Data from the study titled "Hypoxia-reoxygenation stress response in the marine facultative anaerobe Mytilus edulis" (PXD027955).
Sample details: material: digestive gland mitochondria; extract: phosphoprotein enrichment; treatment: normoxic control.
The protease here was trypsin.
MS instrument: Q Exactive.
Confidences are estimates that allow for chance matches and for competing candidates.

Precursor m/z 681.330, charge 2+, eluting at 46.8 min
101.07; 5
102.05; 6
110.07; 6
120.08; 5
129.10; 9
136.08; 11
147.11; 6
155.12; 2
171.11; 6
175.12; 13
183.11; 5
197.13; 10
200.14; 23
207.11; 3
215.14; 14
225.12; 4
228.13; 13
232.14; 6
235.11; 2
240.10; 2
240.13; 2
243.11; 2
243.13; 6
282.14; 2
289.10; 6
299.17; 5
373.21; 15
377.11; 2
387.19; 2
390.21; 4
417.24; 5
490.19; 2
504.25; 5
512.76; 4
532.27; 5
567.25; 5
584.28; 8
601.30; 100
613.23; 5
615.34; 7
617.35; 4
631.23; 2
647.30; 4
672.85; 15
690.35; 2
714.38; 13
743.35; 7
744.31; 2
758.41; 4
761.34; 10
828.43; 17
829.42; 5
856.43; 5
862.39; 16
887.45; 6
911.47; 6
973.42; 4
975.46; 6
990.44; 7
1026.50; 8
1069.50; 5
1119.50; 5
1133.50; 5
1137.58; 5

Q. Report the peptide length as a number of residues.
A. Residue count: 13.

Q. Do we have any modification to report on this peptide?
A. Yes. What should be reported: oxidation on M5.

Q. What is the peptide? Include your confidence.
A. LGTDM[+15.9949]NLPNSAGR
Confidence: near certain, 99%

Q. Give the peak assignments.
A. y6 (601.30), y8 (828.43), y1 (175.12), y7 (714.38), b7 (761.34), y10-CH4SO (1026.50), y6-NH3 (584.28), y2 (232.14), y9-CH4SO (911.47), b2 (171.11), y9 (975.46), y5 (504.25), y4 (390.21), int DM[+15.9949]NL (490.19), int DM[+15.9949]N (377.11), b7-NH3 (744.31), b6-NH3 (631.23), b4 (387.19)

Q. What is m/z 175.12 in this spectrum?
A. m/z 175.12 represents y1, namely the last residue (R), charge 1+.

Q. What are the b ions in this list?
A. b2, b4 and b7.